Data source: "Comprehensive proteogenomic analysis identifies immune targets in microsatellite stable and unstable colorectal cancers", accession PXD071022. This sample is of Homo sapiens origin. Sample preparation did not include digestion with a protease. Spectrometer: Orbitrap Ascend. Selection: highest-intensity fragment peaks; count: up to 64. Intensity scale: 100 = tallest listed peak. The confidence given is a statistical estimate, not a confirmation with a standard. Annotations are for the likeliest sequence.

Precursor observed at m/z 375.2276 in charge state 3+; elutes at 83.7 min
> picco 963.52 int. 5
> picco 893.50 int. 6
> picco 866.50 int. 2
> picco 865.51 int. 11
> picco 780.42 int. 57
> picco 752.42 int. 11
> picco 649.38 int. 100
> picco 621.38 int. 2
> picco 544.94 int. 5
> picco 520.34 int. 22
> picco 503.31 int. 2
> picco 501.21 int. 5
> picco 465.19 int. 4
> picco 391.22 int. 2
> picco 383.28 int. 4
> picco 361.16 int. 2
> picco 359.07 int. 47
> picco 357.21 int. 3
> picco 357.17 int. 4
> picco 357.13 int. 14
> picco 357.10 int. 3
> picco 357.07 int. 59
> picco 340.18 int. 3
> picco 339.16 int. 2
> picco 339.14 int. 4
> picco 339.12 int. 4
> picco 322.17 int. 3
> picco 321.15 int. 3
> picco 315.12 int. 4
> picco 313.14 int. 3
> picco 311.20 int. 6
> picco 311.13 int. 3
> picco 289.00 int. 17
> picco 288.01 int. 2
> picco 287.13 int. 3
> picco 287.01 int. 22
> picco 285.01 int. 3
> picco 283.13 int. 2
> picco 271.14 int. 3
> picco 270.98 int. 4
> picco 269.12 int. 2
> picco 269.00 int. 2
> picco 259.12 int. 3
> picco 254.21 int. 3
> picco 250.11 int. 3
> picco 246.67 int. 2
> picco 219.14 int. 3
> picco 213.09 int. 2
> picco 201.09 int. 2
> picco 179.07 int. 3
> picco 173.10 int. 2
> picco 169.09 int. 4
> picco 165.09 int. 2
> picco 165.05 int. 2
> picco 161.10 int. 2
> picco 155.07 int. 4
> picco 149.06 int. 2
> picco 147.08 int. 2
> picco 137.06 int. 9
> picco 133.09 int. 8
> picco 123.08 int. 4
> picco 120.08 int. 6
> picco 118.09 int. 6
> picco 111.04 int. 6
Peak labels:
y1	118.09
b3	383.28
b4-NH3	503.31
b4	520.34
a5	621.38
b5	649.38
a6	752.42
b6	780.42
a7	865.51
b7	893.50
Best match: RLLHEMILV
How sure: 99%
Monoisotopic mass: 1122.6583 Da
Precursor error: +2.3 ppm
Bond coverage: 6 of 8
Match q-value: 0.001
Taxon: Homo sapiens